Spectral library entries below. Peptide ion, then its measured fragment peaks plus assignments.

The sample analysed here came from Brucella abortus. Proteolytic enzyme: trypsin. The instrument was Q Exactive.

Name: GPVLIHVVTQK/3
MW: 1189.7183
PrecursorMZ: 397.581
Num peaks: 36
120.082 143
127.087 999 a2
129.103 563 y1-H2O
130.087 123 y1-NH3
136.076 229
147.113 350 y1
155.081 467 b2
169.134 238
175.120 329
185.165 280 int VL-CO
195.076 499
199.181 245
211.474 352
213.160 219 int VL
230.114 95 int TQ
237.134 85 int HV
254.147 72 b3
288.203 104
350.218 100 int IHV
356.212 501 y6++
364.234 77 int LIH
376.221 230 y3
401.288 340
412.751 80 y7++
469.296 98 y8++
475.291 305 y4
514.375 112
562.372 111
574.355 364 y5
583.396 126
601.403 401
693.379 82
711.425 422 y6
771.382 341
824.490 224 y7
991.281 72
Probability correct: 0.99

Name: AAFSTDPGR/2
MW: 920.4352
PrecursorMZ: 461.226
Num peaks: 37
120.081 701 Imm-F
143.082 92 b2
149.045 20
162.092 11
172.109 16
173.129 20
175.120 92 y1
187.145 33
191.118 42 int AF-CO
207.114 92 int FS-CO
211.337 23
217.109 21
219.114 10 int AF
225.044 11
235.109 49 int FS
239.095 11
245.129 26
290.151 28 b3
298.644 26
301.059 11
311.183 22 y3-H2O
312.167 58 y3-NH3
329.194 999 y3
359.028 46
372.181 17
381.183 11 y7-H2O++
429.089 10
444.221 49 y4
545.269 129 y5
596.280 48
614.289 10 y6-H2O
632.301 302 y6
642.288 18
706.352 25
761.375 15
779.371 137 y7
824.484 15
Probability correct: 0.99

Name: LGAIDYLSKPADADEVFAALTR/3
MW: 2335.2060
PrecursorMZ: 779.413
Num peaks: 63
120.081 112 Imm-F
129.103 336
136.076 42 Imm-Y
141.102 31
147.102 134
157.134 126
171.113 431 b2
175.119 99 y1
197.130 104
198.124 31 int SK-H2O
211.060 112
216.136 333 int SK
219.113 30 int FA
229.118 43 int ID
234.145 62
242.151 483 b3
244.093 57
251.103 51 int DY-CO
276.166 54 y2
279.098 132 int DY
284.124 34 int PAD
300.156 32 int AID
327.219 207
355.238 33 b4
357.177 61 int GAID
389.248 42 y3
392.181 162 int IDY
460.287 159 y4
470.227 120
479.212 39 int DYLS
520.241 122
531.329 247 y5
633.326 111 b6
678.395 620 y6
688.354 137 y13++
688.846 52
721.894 32
752.393 61 y14++
777.465 223 y7
795.909 56 y15++
852.458 34 y16++
906.505 128 y8
933.978 104 y17++
951.522 33
952.526 102
953.515 34
991.494 135 y18++
1021.529 154 y9
1048.542 55
1065.611 42
1092.566 115 y10
1094.536 39
1112.068 46 y21++
1205.538 37
1207.590 109 y11
1212.665 115
1278.627 34 y12
1279.629 42 y12 isotope
1313.718 39
1323.665 34
1375.688 999 y13
1590.779 38
1591.817 48
Probability correct: 0.99

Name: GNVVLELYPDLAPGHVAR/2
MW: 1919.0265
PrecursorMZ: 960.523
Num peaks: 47
145.928 12
172.072 129 b2
175.119 16 y1
226.118 16 int APG
240.135 12
243.139 22
271.140 229 b3
325.187 21
339.205 19 int LAPG
342.207 50
353.183 21 b4-NH3
356.224 46
370.210 86 b4
384.224 48
400.185 13
438.272 42
455.294 43
466.265 40 b5-NH3
483.292 42 b5
513.265 21
567.317 17
576.323 16
595.309 66 b6-NH3
609.320 15
612.333 67 b6
619.329 16 y6-NH3
633.168 14
636.358 182 y6
658.312 14
680.396 24
707.398 71 y7
708.390 61 b7-NH3
725.414 47 b7
726.432 15
820.484 245 y8
888.480 14 b8
935.507 46 y9
1015.538 15 y10-NH3
1032.561 999 y10
1195.623 390 y11
1197.615 55
1308.712 173 y12
1419.734 17 y13-H2O
1420.710 19 y13-NH3
1437.749 161 y13
1550.844 132 y14
1650.906 16
Probability correct: 0.99